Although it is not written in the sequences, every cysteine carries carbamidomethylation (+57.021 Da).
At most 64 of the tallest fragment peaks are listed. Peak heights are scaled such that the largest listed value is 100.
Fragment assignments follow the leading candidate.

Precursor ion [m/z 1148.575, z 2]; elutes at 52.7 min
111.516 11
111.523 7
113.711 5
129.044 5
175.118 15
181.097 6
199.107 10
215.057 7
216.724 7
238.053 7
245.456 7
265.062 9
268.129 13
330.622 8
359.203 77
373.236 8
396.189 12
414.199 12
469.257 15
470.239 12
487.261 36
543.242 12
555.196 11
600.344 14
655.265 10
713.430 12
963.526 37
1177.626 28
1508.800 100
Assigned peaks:
1508.800	y13
359.203	y3
963.526	y8
487.261	y4
175.118	y1
469.257	y4-H2O
600.344	y5
543.242	internal PTSQE
713.430	y6
414.199	internal PTSQ
470.239	y4-NH3
199.107	internal PT
181.097	internal PT-H2O
Interpretation: SSAPTSQEPAYTLYSLIQPSR
Assignment confidence: 0.90
Elemental formula: C101H158N26O35; Calculated monoisotopic mass: 2295.1383 Da; Intensity explained: 70%; Backbone bonds with an ion: 7 of 20; Protein: Natural killer cell receptor 2B4 (CD244, Q9BZW8); Position in protein: 304-324; Protein's organism: Homo sapiens; Order not fixed by the main ion series: S1-E8, P9-L13, Y14-S15, P19-S20

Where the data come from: Origin (species): Homo sapiens. Fragmented by HCD.